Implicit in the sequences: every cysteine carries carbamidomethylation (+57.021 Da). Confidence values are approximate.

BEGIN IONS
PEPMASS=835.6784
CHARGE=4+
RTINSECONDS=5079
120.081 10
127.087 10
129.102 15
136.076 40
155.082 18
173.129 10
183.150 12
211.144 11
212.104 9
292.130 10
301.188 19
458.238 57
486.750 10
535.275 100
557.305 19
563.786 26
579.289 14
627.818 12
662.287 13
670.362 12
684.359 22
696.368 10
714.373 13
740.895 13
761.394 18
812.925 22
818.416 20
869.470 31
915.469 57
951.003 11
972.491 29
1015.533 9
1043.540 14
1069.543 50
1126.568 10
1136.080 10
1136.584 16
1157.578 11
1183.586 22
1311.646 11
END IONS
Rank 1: RKELEQVCNPIISGLYQGAGGPGPGGFGAQGPK (confidence 99%)
Mods: only the fixed ones | Chemical formula: C146H231N43O45S | Theoretical neutral mass: 3338.6830 Da | Precursor mass error: +0.4 ppm | Bonds covered: 18 of 32 | Protein match: Heat shock 70 kDa protein 1A (HSPA1A, P0DMV8) | Protein's organism: Homo sapiens | Neutral mass: 3338.684 Da | Order not fixed by the main ion series: R1-C8, S13-G14, G18-A19, G26-F27, G28-Q30, G31-K33
Fragment matches:
120.08  immonium F
127.09  int GP-CO
129.10  y(1)-H2O
136.08  immonium Y
155.08  int GP
183.15  int PI-CO
211.14  int PI
212.10  int NP
292.13  int YQ
301.19  y(3)
458.24  y(10)++
486.75  y(11)++
535.28  y(12)++
557.31  y(6)
563.79  y(13)++
579.29  b(9)++
627.82  b(10)++
684.36  b(11)++
740.90  b(12)++
761.39  y(8)
812.93  b(14)++
818.42  y(9)
869.47  b(15)++
915.47  y(10)
951.00  b(16)++
972.49  y(11)
1015.53  a(8)
1043.54  b(8)
1069.54  y(12)
1126.57  y(13)
1136.08  b(21)++
1136.58  b(21)++ M+1
1157.58  b(9)
1183.59  y(14)
1311.65  y(16)

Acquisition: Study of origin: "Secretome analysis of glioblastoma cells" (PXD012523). Sample organism: Homo sapiens. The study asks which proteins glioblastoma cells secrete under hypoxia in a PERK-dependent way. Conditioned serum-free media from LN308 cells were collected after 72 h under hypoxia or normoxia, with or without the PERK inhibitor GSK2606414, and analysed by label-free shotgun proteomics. The sample: strain: LN308 glioblastoma cell line; material: conditioned medium (secretome); medium: serum-free DMEM; extract: ethanol-precipitated proteins, tryptic digest. The peptides come from proteins digested with trypsin. How were the spectra acquired? On Q Exactive, using HCD.